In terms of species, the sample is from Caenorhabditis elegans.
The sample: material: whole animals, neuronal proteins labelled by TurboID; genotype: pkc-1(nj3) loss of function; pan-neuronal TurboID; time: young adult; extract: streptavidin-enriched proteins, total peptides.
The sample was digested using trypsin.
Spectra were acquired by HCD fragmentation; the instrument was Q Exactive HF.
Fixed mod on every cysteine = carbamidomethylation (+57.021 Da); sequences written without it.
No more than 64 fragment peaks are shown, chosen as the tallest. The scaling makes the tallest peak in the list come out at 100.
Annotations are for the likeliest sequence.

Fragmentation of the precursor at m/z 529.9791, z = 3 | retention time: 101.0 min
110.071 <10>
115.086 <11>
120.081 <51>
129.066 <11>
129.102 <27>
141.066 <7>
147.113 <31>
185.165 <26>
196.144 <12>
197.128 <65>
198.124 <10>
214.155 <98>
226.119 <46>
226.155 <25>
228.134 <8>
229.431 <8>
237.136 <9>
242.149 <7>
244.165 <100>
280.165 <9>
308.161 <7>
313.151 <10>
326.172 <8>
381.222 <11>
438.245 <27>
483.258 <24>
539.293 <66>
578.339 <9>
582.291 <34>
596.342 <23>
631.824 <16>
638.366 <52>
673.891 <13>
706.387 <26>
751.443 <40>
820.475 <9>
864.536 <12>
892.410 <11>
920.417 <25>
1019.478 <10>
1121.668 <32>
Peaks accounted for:
immonium H	110.071
y1-H2O	129.102
y1	147.113
internal-PQ-CO	198.124
a2	214.155
internal-PQ	226.119
b2	242.149
internal-PQS	313.151
y3	381.222
y4	438.245
internal-PQSGL	483.258
y5	539.293
internal-PQSGLL	596.342
y6	638.366
y13++	673.891
b7-H2O	706.387
y7	751.443
y8	864.536
y11	1121.668
Candidates:
* QLPQSGLLLVTGPHK - 0.90
* QLPQSGLLLVTGHPK - 0.05
The order of two neighbouring residues is in doubt.
Mods: none
Monoisotopic mass: 1586.9144 Da
Precursor error: +0.7 ppm
Explained intensity: 55%
Bonds covered: 9 of 14